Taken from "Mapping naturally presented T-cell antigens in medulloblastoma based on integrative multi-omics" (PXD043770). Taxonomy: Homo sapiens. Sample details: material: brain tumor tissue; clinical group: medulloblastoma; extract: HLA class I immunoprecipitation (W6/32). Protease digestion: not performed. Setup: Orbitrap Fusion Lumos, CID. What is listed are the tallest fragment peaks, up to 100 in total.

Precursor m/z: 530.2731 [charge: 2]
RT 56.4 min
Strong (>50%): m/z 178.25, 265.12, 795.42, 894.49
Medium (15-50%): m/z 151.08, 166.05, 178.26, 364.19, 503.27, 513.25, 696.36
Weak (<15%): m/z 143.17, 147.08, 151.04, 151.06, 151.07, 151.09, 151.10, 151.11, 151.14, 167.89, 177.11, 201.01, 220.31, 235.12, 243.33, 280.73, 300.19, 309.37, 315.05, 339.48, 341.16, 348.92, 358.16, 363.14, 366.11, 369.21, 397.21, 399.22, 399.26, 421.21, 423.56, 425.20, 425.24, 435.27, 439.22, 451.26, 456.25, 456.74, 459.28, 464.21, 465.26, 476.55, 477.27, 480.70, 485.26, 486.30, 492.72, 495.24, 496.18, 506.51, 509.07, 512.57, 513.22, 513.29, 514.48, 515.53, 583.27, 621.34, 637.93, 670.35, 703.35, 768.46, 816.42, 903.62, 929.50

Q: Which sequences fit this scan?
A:
  IPDEQIVVM[Oxidation]: 99%

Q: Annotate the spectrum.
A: 166.05 [y1], 265.12 [y2], 364.19 [y3], 477.27 [y4], 583.27 [b5], 696.36 [b6], 795.42 [b7], 894.49 [b8], 300.19 [y3-CH4SO]

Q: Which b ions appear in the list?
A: b5, b6, b7 and b8.

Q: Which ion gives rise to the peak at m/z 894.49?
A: The peak at m/z 894.49 is the ion b8, which here means the first 8 residues (IPDEQIVV), charge 1+.